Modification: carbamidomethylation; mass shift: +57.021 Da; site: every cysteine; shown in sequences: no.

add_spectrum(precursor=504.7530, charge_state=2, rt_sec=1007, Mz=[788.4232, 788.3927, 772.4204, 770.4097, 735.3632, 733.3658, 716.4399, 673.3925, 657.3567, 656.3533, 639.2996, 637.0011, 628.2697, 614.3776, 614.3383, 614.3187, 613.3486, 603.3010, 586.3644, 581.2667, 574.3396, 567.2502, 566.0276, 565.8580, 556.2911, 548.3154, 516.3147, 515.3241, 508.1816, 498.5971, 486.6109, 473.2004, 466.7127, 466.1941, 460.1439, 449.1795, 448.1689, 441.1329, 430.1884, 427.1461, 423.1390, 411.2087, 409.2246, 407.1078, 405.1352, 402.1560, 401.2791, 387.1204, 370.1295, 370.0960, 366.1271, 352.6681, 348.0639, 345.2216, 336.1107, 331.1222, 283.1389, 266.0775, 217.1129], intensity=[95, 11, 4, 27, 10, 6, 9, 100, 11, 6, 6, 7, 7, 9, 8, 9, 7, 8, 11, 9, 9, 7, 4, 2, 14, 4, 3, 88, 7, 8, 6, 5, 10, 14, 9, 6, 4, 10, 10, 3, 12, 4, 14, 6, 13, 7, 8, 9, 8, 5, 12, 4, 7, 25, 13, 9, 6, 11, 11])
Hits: {"GYDSAGIAVR": "toss-up, 50%", "GYDSAGLAVR": "toss-up, 50%"}
Mass alone cannot separate the I and L versions.
Measured neutral mass: 1007.491 Da
Fragment annotation for the first candidate: y(3) = 345.2216 | y(5) = 515.3241 | y(6) = 586.3644 | y(7) = 673.3925 | y(8) = 788.4232 | b(3) = 336.1107 | y(8)-H2O = 770.4097 | b(4)-H2O = 405.1352 | int. DSAG = 331.1222 | int. YDS = 366.1271

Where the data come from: Enzyme: trypsin.